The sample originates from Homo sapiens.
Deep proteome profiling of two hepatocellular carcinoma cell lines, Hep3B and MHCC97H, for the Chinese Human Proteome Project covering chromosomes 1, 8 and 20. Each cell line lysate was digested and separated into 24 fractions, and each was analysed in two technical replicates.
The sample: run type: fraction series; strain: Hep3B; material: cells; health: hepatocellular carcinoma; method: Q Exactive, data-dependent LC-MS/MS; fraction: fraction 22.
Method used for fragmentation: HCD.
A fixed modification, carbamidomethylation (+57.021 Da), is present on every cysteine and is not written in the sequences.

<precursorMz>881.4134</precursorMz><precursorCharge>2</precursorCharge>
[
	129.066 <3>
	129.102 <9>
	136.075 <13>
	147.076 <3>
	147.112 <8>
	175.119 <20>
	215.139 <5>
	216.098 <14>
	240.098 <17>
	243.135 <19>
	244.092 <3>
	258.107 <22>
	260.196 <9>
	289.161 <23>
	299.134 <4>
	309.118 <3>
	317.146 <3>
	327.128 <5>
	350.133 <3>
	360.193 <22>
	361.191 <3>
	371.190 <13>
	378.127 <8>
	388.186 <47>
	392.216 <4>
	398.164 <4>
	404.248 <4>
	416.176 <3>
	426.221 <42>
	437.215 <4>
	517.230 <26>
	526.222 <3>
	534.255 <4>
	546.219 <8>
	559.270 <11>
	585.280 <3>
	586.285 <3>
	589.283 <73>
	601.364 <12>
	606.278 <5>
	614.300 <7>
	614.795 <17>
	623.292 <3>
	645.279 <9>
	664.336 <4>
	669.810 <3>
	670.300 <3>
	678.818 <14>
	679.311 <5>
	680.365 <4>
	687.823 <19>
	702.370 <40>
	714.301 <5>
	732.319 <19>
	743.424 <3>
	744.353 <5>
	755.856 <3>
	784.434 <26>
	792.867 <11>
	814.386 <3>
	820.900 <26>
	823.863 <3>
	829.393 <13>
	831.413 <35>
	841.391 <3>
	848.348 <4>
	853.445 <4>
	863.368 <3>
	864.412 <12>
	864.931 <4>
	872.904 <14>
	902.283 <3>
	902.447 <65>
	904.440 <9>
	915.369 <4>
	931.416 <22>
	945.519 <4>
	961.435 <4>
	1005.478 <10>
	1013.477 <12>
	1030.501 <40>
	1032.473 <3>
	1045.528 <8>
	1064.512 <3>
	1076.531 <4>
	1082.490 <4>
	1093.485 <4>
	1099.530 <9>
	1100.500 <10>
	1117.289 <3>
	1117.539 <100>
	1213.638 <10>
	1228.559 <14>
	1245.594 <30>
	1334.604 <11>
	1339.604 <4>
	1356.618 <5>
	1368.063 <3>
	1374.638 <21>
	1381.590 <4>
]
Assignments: 175.12 y1 +R, 289.16 y2 +N, 426.22 y3 +H, 589.28 y4 +Y, 702.37 y5 +I, 831.41 y6 +E, 902.45 y7 +A, 1030.50 y8 +Q, 1117.54 y9 +S, 559.27 y9 2+, 1245.59 y10 +Q, 1374.64 y11 +E, 687.82 y11 2+, 388.19 b3 +[-17.0265]-QYI, 517.23 b4 +E, 645.28 b5 +Q, 732.32 b6 +S, 931.42 b8 +QA, 814.39 y6-NH3, 1013.48 y8-NH3, 1099.53 y9-H2O, 1100.50 y9-NH3, 1228.56 y10-NH3, 614.30 y10-H2O 2+, 614.80 y10-NH3 2+, 1356.62 y11-H2O, 678.82 y11-H2O 2+, 679.31 y11-NH3 2+, 714.30 b6-H2O, 360.19 a3, 872.90 p-NH3 2+, 215.14 internal IE-CO, 216.10 internal QS, 240.10 internal EQ-H2O, 243.14 internal IE, 258.11 internal EQ, 371.19 internal IEQ, 416.18 internal SQAE, 534.26 internal YIEQ, 136.08 Imm-Y
Call: [-17.0265]-QYIEQSQAEIYHNR
Posterior probability: 99%
Other candidates: none in contention
Modifications: cyclisation to pyroglutamate on the N-terminus
Formula: C77H112N22O26
Intensity explained: 72%
Organism: Homo sapiens